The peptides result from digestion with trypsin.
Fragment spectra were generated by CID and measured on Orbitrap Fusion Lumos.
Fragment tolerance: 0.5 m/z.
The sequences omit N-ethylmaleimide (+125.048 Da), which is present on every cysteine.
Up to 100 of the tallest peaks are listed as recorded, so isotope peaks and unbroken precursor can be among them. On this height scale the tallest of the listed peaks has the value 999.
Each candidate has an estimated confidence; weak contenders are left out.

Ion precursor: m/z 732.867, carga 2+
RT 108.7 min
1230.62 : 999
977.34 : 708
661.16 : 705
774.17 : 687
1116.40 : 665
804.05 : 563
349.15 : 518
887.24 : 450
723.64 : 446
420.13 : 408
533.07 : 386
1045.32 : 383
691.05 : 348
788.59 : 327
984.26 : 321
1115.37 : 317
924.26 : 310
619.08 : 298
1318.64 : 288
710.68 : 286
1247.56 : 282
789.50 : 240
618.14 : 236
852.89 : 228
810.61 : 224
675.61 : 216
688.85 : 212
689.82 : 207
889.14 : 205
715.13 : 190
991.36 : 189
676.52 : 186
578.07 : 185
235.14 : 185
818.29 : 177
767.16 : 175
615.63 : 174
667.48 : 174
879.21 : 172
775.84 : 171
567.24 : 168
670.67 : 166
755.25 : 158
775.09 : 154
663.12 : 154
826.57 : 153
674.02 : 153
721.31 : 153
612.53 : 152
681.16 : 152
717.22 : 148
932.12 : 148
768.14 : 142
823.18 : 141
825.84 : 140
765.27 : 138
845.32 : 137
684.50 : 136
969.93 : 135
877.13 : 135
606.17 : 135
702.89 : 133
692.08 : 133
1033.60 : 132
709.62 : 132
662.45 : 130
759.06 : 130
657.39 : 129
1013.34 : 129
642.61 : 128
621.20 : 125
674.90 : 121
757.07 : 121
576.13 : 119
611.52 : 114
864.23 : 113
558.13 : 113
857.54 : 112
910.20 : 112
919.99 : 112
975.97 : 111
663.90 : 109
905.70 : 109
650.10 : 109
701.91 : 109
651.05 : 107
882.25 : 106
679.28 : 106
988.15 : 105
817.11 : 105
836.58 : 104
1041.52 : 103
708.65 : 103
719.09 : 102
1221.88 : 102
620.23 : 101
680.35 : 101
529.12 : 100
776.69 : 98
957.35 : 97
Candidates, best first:
1) YADCLLQLAMAK [0.99]
Mods: only the fixed ones | Elemental formula: C65H105N15O19S2 | Intensity explained: 38% | Bonds covered: 9 of 11 | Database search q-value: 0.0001 | Measured neutral mass: 1463.719 Da
Assigned peaks:
349.15: y3
420.13: y4
533.07: y5
578.07: b4
661.16: y6
663.12: a5
691.05: b5
692.08: b5 iso1
723.64: parent-H2O++
774.17: y7
775.09: y7 iso1
804.05: b6
887.24: y8
932.12: b7
1045.32: b8
1115.37: y9
1116.40: b9
1230.62: y10
1247.56: b10